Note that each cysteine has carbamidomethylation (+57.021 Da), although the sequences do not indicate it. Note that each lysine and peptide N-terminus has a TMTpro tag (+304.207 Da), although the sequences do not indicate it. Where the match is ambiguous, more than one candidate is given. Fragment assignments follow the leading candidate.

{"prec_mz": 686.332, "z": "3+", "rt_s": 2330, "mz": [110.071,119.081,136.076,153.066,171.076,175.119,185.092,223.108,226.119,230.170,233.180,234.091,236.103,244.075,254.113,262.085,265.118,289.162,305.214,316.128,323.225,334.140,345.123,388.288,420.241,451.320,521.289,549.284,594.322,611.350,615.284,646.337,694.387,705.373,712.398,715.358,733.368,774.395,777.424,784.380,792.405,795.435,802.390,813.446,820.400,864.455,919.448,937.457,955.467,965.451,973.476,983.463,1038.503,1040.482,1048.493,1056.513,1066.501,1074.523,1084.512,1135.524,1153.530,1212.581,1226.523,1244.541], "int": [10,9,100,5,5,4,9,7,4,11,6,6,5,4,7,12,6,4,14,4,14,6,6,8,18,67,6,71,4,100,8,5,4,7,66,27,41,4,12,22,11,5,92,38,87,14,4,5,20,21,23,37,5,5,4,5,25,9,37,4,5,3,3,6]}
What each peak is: {"136.076": "immonium Y", "185.092": "int. PS", "234.091": "int. TC-CO", "244.075": "int. TC-H2O", "262.085": "int. TC", "265.118": "int. YT", "305.214": "cleaved tag", "420.241": "b1+", "451.320": "y1+", "521.289": "a2+", "549.284": "b2+", "594.322": "y2-NH3+", "611.350": "y2+", "646.337": "b3+", "694.387": "y3-H2O+", "705.373": "a4+", "712.398": "y3+", "715.358": "b4-H2O+", "733.368": "b4+", "792.405": "a5+", "795.435": "y4-H2O+", "802.390": "b5-H2O+", "813.446": "y4+", "820.400": "b5+", "955.467": "y5-H2O+", "965.451": "b6-H2O+", "973.476": "y5+", "983.463": "b6+", "1056.513": "y6-H2O+", "1066.501": "b7-H2O+", "1074.523": "y6+", "1084.512": "b7+", "1226.523": "b8-H2O+", "1244.541": "b8+"}
ID: DEPSSYTCTTCK (99%)
Modifications: only the fixed ones
Formula: C73[13C]14H139N17[15N]4O31S2
Cleavages seen: 11 of 11
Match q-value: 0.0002
Order not shown by the fragments: none

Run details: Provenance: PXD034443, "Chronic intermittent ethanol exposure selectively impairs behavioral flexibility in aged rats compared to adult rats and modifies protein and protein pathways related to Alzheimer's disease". The biological source of the sample is Rattus norvegicus. The sample: material: hippocampus; time: young adult (8 weeks old at start); tmt mix: ethanol gavage and water gavage rats; fraction: 17. Proteolysis was carried out with trypsin. The instrument in this experiment was Q Exactive HF.